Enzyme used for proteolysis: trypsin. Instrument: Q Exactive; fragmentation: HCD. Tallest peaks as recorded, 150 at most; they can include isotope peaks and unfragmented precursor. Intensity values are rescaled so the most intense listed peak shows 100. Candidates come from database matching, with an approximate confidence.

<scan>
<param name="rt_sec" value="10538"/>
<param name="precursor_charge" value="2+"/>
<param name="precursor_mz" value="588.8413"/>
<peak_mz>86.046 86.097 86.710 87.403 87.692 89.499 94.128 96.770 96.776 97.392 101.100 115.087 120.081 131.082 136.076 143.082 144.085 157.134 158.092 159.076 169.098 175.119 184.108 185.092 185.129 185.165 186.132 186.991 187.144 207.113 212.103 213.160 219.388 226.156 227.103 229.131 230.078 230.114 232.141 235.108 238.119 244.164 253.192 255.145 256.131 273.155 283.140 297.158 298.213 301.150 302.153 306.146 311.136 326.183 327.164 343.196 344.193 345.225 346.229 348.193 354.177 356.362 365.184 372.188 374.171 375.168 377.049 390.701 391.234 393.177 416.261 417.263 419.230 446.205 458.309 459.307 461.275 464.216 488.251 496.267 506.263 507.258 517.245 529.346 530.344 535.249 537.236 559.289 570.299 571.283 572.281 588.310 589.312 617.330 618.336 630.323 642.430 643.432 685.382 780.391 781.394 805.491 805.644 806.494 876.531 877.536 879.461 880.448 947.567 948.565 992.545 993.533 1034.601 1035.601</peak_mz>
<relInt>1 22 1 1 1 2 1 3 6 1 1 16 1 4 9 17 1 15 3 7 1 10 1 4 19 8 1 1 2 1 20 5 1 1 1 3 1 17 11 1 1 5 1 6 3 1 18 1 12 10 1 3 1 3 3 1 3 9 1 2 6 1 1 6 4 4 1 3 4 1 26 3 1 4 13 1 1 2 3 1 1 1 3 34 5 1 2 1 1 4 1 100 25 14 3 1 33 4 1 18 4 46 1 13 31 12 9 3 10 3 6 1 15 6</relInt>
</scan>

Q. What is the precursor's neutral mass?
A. That works out to 1175.668 Da: (m/z − 1.00728) × 2.

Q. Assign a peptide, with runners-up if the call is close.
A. AASAAYLALLGR
Confidence in the match: almost certain, 99%
Other possibilities: none in contention

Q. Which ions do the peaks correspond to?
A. 175.12 (y1 +R), 232.14 (y2 +G), 345.23 (y3 +L), 458.31 (y4 +L), 529.35 (y5 +A), 642.43 (y6 +L), 805.49 (y7 +Y), 876.53 (y8 +A), 947.57 (y9 +A), 1034.60 (y10 +S), 143.08 (b2 +AA), 230.11 (b3 +S), 301.15 (b4 +A), 372.19 (b5 +A), 535.25 (b6 +Y), 158.09 (y1-NH3), 212.10 (b3-H2O), 283.14 (b4-H2O), 354.18 (b5-H2O), 517.25 (b6-H2O), 630.32 (b7-H2O), 115.09 (a2), 273.16 (a4), 344.19 (a5), 507.26 (a6), 131.08 (int. AS-CO), 157.13 (int. LA-CO), 159.08 (int. AS), 185.13 (int. LA), 207.11 (int. AY-CO), 235.11 (int. AY), 298.21 (int. LAL), 306.15 (int. AAY), 348.19 (int. AYL), 393.18 (int. SAAY), 419.23 (int. AAYL), 461.28 (int. YLAL), 86.10 (Imm-L/I), 136.08 (Imm-Y), 144.09 (b2 isotope), 186.13 (int. LA isotope), 302.15 (b4 isotope), 346.23 (y3 isotope), 643.43 (y6 isotope), 806.49 (y7 isotope), 877.54 (y8 isotope), 948.57 (y9 isotope), 1035.60 (y10 isotope)

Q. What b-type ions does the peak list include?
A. b2, b3, b4, b5 and b6.

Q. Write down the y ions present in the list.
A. y1, y2, y3, y4, y5, y6, y7, y8, y9 and y10.